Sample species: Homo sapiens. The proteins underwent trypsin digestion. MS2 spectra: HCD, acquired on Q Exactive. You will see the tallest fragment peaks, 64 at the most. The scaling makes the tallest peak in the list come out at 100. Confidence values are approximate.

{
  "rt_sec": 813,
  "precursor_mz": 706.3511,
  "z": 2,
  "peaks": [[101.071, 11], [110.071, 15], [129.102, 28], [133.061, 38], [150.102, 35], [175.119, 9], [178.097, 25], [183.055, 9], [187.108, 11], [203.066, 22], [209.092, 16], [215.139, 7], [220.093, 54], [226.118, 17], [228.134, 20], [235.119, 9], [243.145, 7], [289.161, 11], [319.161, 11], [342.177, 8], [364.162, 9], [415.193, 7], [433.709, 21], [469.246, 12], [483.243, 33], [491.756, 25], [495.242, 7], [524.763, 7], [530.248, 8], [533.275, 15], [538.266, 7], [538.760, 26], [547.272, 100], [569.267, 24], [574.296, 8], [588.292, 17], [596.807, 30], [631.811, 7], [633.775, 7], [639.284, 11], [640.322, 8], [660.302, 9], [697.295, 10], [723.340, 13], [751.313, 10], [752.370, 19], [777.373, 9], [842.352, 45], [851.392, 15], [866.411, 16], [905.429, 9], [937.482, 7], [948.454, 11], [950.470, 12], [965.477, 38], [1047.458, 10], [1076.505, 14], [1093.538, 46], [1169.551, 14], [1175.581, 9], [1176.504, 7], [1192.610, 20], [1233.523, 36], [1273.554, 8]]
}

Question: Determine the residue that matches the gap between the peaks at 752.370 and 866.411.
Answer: Delta = 114.041; match: asparagine (N) (residue mass 114.043).

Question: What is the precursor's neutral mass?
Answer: Multiplying (m/z − 1.00728) by 2 gives a neutral mass of 1410.688 Da.

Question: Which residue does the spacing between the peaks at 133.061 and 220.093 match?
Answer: Gap: 87.032 | Match: serine (S) | Residue mass: 87.032

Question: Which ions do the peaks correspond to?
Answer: 133.061 = y(1) +N | 220.093 = y(2) +S | 319.161 = y(3) +V | 1169.551 = y(11) | 243.145 = b(2) +NK | 415.193 = b(4) +GD | 639.284 = b(6) +SH | 752.370 = b(7) +L | 866.411 = b(8) +N | 433.709 = b(8)²⁺ | 965.477 = b(9) +V | 483.243 = b(9)²⁺ | 1093.538 = b(10) +Q | 547.272 = b(10)²⁺ | 1192.610 = b(11) +V | 596.807 = b(11)²⁺ | 640.322 = b(12)²⁺ +S | 203.066 = y(2)-NH3 | 226.118 = b(2)-NH3 | 948.454 = b(9)-NH3 | 1076.505 = b(10)-NH3 | 538.266 = b(10)-H2O²⁺ | 538.760 = b(10)-NH3²⁺ | 1175.581 = b(11)-NH3 | 588.292 = b(11)-NH3²⁺ | 631.811 = b(12)-NH3²⁺ | 937.482 = a(9) | 187.108 = int. VS | 228.134 = int. LN | 342.177 = int. NVQ | 101.071 = Q immonium | 110.071 = H immonium

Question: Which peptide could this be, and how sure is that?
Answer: NKGDSHLNVQVSN [99%]

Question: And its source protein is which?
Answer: Protein LYRIC (MTDH, Q86UE4), residues 247 to 259.

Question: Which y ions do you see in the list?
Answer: y1, y2, y3 and y11.